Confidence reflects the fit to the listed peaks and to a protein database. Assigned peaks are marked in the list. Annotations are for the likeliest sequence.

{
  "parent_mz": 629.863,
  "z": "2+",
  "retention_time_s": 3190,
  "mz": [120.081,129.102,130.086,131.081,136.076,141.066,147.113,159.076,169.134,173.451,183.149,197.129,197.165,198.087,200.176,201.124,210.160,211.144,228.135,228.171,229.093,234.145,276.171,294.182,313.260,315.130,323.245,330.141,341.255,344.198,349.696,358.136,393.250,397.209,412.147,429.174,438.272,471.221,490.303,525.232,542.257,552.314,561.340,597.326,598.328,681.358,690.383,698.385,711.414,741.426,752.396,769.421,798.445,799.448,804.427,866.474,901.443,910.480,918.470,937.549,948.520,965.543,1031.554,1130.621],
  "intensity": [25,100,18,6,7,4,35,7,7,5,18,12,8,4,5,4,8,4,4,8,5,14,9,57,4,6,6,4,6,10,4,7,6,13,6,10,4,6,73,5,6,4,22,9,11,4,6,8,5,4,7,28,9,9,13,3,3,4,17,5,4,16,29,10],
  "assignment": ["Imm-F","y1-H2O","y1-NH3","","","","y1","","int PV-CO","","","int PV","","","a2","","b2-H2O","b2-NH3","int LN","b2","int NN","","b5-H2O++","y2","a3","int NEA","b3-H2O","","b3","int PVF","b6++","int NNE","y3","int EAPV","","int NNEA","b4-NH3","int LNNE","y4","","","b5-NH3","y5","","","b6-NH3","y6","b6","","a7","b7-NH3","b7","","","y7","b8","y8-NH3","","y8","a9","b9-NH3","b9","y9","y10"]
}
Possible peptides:
1. KVLNNEAPVFK (prob. 99%)
PTMs: none | Monoisotopic mass: 1257.7081 Da | Bonds covered: 10 of 10 | Protein's organism: Fusobacterium nucleatum | Observed mass: 1257.711 Da | Order taken from the database: none

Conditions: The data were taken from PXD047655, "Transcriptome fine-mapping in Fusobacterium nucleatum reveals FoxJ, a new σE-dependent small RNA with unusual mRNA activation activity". Sample: Fusobacterium nucleatum subsp. nucleatum ATCC 23726. Digestion was done with trypsin. MS instrument: Orbitrap Fusion | fragmentation: HCD.